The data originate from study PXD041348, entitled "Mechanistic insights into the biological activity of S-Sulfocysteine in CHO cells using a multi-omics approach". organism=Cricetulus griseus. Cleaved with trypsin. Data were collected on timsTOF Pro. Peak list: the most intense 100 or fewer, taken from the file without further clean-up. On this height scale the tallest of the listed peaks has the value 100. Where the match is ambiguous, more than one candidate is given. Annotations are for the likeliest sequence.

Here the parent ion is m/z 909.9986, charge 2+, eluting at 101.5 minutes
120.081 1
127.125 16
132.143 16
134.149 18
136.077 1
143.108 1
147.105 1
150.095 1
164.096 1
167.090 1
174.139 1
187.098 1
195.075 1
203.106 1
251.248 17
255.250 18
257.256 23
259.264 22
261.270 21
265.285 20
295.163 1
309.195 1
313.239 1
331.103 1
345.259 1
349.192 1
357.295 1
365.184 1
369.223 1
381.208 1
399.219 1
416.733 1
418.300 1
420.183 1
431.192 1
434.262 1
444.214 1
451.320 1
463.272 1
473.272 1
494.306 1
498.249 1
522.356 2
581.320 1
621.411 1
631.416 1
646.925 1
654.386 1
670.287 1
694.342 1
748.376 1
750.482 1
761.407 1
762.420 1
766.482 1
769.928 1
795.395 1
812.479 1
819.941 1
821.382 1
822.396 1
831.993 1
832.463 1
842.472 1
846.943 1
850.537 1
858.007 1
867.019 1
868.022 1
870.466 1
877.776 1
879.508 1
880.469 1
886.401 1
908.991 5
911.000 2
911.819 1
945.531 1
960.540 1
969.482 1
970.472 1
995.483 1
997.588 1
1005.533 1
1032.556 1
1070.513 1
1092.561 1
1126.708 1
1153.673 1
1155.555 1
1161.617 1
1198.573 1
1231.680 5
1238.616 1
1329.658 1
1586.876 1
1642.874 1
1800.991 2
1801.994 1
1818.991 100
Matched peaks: 1818.991 is p; 134.149 is reporter; 132.143 is reporter; 127.125 is reporter; 522.356 is y2; 451.320 is y1; 850.537 is y5; 969.482 is b5; 120.081 is imm. F; 822.396 is b4; 694.342 is b3; 1198.573 is b7; 434.262 is b1; 1070.513 is b6; 997.588 is y6
Sequence: [TMTpro]-EMEQFTQVAK[TMTpro] [probable, 90%]
Cleavages seen: 8 of 9
Protein: NADH dehydrogenase [ubiquinone] 1 beta subcomplex subunit 10 (Ndufb10, G3HBP7)
Residues: 128-137
Observed mass: 1817.983 Da
Residues whose order the peaks leave open: M2-E3